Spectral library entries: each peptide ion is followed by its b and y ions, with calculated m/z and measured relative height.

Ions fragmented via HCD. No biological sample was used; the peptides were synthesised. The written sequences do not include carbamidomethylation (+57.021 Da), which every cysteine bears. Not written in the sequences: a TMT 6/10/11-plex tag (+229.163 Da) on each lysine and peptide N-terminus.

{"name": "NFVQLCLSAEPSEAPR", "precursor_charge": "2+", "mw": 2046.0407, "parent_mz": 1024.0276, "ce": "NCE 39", "peak_list": [[175.12, 15, "y1"], [272.17, 24, "y2"], [343.21, 51, "y3"], [344.21, 84, "b1"], [472.25, 5, "y4"], [491.28, 90, "b2"], [559.28, 2, "y5"], [590.35, 64, "b3"], [656.34, 100, "y6"], [718.41, 65, "b4"], [785.38, 7, "y7"], [831.49, 31, "b5"], [856.42, 9, "y8"], [943.45, 20, "y9"], [991.52, 21, "b6"], [1056.53, 13, "y10"], [1104.61, 8, "b7"], [1191.64, 10, "b8"], [1216.56, 28, "y11"], [1262.68, 5, "b9"], [1329.65, 21, "y12"], [1391.72, 13, "b10"], [1457.71, 19, "y13"], [1556.77, 8, "y14"], [1703.84, 6, "y15"], [1704.85, 3, "b13"]]}

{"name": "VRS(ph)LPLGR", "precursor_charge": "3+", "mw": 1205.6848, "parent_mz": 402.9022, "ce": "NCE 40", "peak_list": [[175.12, 37, "y1"], [221.64, 22, "y4(2+)"], [232.14, 21, "y2"], [243.17, 75, "b2(2+)"], [278.18, 27, "y5(2+)"], [326.67, 15, "b3(2+)"], [329.24, 32, "b1"], [345.22, 32, "y3"], [442.28, 100, "y4"], [555.36, 29, "y5"]]}

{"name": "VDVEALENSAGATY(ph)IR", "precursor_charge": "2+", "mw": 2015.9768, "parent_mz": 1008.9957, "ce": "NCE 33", "peak_list": [[175.12, 33, "y1"], [288.20, 4, "y2"], [329.24, 34, "b1"], [444.27, 100, "b2"], [531.23, 5, "y3"], [543.33, 24, "b3"], [632.28, 8, "y4"], [672.38, 42, "b4"], [703.32, 6, "y5"], [743.41, 35, "b5"], [760.34, 21, "y6"], [831.38, 12, "y7"], [856.50, 29, "b6"], [918.41, 13, "y8"], [985.54, 25, "b7"], [1032.45, 16, "y9"], [1099.58, 11, "b8"], [1161.49, 7, "y10"], [1186.62, 7, "b9"], [1257.65, 7, "b10"], [1274.58, 10, "y11"], [1314.67, 5, "b11"], [1345.61, 13, "y12"], [1385.71, 4, "b12"], [1474.66, 6, "y13"], [1486.76, 3, "b13"], [1573.73, 14, "y14"], [1688.75, 7, "y15"], [1842.87, 3, "b15"]]}

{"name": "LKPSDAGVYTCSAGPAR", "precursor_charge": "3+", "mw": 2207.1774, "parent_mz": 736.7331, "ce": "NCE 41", "peak_list": [[175.12, 35, "y1"], [343.21, 7, "y3"], [343.25, 29, "b1"], [350.76, 21, "b2(2+)"], [400.23, 16, "y4"], [442.80, 8, "b4(2+)"], [471.27, 14, "y5"], [500.32, 100, "b5(2+)"], [535.83, 20, "b6(2+)"], [558.30, 15, "y6"], [564.34, 60, "b7(2+)"], [613.88, 36, "b8(2+)"], [695.41, 21, "b9(2+)"], [700.51, 11, "b2"], [718.33, 21, "y7"], [745.93, 8, "b10(2+)"], [819.38, 22, "y8"], [869.47, 5, "b12(2+)"], [933.47, 6, "y16(2+)"], [982.44, 22, "y9"], [999.62, 8, "b5"], [1127.68, 7, "b7"], [1209.57, 26, "y12"], [1508.68, 14, "y15"]]}

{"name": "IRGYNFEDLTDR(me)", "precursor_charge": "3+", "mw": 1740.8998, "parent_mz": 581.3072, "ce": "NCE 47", "peak_list": [[189.13, 100, "y1"], [250.18, 9, "b2(2+)"], [278.69, 3, "b3(2+)"], [304.16, 8, "y2"], [343.25, 14, "b1"], [360.22, 2, "b4(2+)"], [405.21, 14, "y3"], [417.25, 12, "b5(2+)"], [490.78, 3, "b6(2+)"], [499.36, 2, "b2"], [518.29, 26, "y4"], [555.30, 6, "b7(2+)"], [612.81, 16, "b8(2+)"], [633.32, 12, "y5"], [719.44, 2, "b4"], [762.36, 5, "y6"], [833.48, 4, "b5"], [909.43, 2, "y7"], [1023.47, 1, "y8"], [1224.62, 2, "b8"], [1243.56, 1, "y10"]]}

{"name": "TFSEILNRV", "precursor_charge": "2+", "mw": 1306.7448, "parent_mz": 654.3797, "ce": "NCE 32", "peak_list": [[274.19, 9, "y2"], [331.22, 45, "b1"], [388.23, 8, "y3"], [478.29, 18, "b2"], [501.31, 12, "y4"], [565.32, 10, "b3"], [595.84, 100, "b8(2+)"], [614.40, 48, "y5"], [694.36, 92, "b4"], [743.44, 11, "y6"], [807.45, 76, "b5"], [830.47, 25, "y7"], [920.53, 46, "b6"], [977.54, 36, "y8"], [1034.57, 21, "b7"]]}

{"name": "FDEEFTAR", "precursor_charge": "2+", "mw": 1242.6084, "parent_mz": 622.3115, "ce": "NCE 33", "peak_list": [[175.12, 100, "y1"], [246.16, 6, "y2"], [312.16, 3, "y5(2+)"], [377.24, 16, "b1"], [492.27, 81, "b2"], [494.27, 43, "y4"], [621.31, 37, "b3"], [623.31, 25, "y5"], [750.35, 100, "b4"], [752.36, 79, "y6"], [867.38, 36, "y7"], [897.42, 56, "b5"], [998.47, 33, "b6"], [1069.50, 34, "b7"]]}

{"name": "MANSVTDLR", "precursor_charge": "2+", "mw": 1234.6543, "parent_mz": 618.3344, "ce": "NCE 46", "peak_list": [[175.12, 59, "y1"], [288.20, 100, "y2"], [361.21, 22, "b1"], [403.23, 2, "y3"], [432.25, 14, "b2"], [546.29, 23, "b3"], [633.32, 22, "b4"], [690.38, 1, "y6"], [732.39, 4, "b5"], [833.44, 1, "b6"], [875.46, 2, "y8"], [948.47, 4, "b7"]]}